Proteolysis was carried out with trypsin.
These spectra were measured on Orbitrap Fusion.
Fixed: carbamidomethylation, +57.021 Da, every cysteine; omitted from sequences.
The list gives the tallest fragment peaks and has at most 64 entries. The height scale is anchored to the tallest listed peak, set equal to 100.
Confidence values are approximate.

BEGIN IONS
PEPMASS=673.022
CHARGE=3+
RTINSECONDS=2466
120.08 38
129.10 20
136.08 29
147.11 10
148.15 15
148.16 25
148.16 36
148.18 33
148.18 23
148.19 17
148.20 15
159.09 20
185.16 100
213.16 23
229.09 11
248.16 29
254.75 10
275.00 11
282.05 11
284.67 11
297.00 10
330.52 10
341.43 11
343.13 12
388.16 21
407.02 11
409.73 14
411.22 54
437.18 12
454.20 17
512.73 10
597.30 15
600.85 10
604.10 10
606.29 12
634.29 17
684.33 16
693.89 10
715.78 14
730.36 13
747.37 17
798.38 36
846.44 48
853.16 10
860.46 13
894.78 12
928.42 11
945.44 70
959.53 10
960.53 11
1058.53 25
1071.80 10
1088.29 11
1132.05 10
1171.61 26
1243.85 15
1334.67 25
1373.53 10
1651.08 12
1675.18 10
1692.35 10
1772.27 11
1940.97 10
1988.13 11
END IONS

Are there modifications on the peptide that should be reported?
No.

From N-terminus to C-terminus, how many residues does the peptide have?
Residue count: 16.

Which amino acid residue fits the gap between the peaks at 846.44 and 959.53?
Gap of 113.09 observed, consistent with residue mass 113.08 for leucine or isoleucine (L/I).

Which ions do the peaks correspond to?
- immonium F, 120.08
- y(1)-H2O, 129.10
- immonium Y, 136.08
- y(1), 147.11
- immonium W, 159.09
- a(2), 185.16
- b(2), 213.16
- int. NN, 229.09
- y(2), 248.16
- int. NNN, 343.13
- int. NSW, 388.16
- y(3), 411.22
- int. SWY, 437.18
- y(4), 597.30
- y(5), 684.33
- y(6), 798.38
- b(7), 846.44
- y(7)-NH3, 928.42
- y(7), 945.44
- b(8), 959.53
- b(8) iso1, 960.53
- y(8), 1058.53
- y(9), 1171.61
- y(10), 1334.67

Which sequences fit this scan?
VINNNKYILFNSWYTK, 99%

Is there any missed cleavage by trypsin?
Missed cleavage count: 1; located after K6.

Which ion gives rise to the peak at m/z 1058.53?
The ion y(8) accounts for m/z 1058.53: the last 8 residues (LFNSWYTK), charge 1+.

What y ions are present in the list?
y1, y2, y3, y4, y5, y6, y7, y8, y9 and y10.

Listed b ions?
b2, b7 and b8.